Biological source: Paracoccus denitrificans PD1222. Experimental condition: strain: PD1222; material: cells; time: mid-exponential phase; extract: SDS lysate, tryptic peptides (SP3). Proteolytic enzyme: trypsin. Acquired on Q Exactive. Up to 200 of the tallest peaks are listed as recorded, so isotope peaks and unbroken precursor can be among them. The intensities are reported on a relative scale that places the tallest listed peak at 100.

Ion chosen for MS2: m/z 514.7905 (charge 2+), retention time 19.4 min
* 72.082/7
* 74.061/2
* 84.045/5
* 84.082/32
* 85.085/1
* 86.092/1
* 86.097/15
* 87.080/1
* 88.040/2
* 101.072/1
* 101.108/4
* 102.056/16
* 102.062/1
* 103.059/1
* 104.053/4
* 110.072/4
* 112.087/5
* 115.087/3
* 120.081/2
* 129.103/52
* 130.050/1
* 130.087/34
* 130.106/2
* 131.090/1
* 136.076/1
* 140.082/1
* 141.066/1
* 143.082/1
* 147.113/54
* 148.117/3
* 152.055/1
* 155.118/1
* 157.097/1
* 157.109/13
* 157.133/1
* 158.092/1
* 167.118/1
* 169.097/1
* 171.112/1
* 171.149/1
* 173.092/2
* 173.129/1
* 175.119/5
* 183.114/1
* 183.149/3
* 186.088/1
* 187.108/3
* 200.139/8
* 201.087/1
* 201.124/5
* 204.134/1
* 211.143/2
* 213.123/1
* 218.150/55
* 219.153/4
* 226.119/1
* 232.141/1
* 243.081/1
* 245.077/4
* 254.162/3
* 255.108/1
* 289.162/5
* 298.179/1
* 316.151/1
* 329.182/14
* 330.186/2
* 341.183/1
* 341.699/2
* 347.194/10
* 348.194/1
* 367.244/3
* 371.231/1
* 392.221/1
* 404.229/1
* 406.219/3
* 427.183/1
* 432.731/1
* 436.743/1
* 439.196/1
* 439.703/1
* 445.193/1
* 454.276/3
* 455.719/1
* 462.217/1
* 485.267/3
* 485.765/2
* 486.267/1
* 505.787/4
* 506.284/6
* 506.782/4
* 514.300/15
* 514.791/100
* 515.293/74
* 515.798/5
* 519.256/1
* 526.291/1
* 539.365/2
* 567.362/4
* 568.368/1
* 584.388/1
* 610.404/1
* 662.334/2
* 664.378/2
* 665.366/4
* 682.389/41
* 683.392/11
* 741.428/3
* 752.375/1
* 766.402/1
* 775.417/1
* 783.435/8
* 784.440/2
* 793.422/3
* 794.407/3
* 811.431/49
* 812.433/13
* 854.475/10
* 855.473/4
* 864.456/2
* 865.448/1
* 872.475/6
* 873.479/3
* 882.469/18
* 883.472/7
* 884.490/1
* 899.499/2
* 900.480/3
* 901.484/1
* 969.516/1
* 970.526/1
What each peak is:
- 147.113: y1
- 218.150: y2
- 347.194: y3
- 462.217: y4
- 662.334: y6
- 775.417: y7
- 872.475: y8
- 436.743: y8^2
- 254.162: b2
- 367.244: b3
- 454.276: b4
- 567.362: b5
- 682.389: b6
- 341.699: b6^2
- 811.431: b7
- 406.219: b7^2
- 882.469: b8
- 129.103: y1-H2O
- 130.087: y1-NH3
- 200.139: y2-H2O
- 201.124: y2-NH3
- 329.182: y3-H2O
- 445.193: y4-NH3
- 664.378: b6-H2O
- 665.366: b6-NH3
- 793.422: b7-H2O
- 794.407: b7-NH3
- 864.456: b8-H2O
- 865.448: b8-NH3
- 432.731: b8-H2O^2
- 539.365: a5
- 783.435: a7
- 854.475: a8
- 505.787: precursor-H2O^2
- 506.284: precursor-NH3^2
- 514.791: precursor^2
- 173.092: internal EA-CO
- 183.149: internal PI-CO
- 201.087: internal EA
- 211.143: internal PI
- 245.077: internal DE
- 298.179: internal PIS
- 316.151: internal SLD
- 526.291: internal PISLD
- 84.045: Imm-E-H2O
- 84.082: Imm-K-NH3
- 86.097: Imm-L/I
- 88.040: Imm-D
- 101.108: Imm-K
- 102.056: Imm-E
- 112.087: Imm-R-NH3
- 85.085: Imm-K-NH3 M+1
- 103.059: Imm-E M+1
- 130.106: y1-H2O M+1
- 131.090: y1-NH3 M+1
- 148.117: y1 M+1
- 219.153: y2 M+1
- 330.186: y3-H2O M+1
- 348.194: y3 M+1
- 506.782: precursor-NH3^2 M+1
- 515.293: precursor^2 M+1
- 515.798: precursor^2 M+2
- 568.368: b5 M+1
- 683.392: b6 M+1
- 784.440: a7 M+1
- 812.433: b7 M+1
- 855.473: a8 M+1
- 873.479: y8 M+1
- 883.472: b8 M+1
Assignment: RPISLDEAK [0.99]
Mods: none | Theoretical neutral mass: 1027.5662 Da | Precursor mass error: +0.2 ppm | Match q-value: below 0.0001 | Protein match: EVE domain-containing protein (Pden_2001, A1B3J9) | Residues: 94-102 | Protein's organism: Paracoccus denitrificans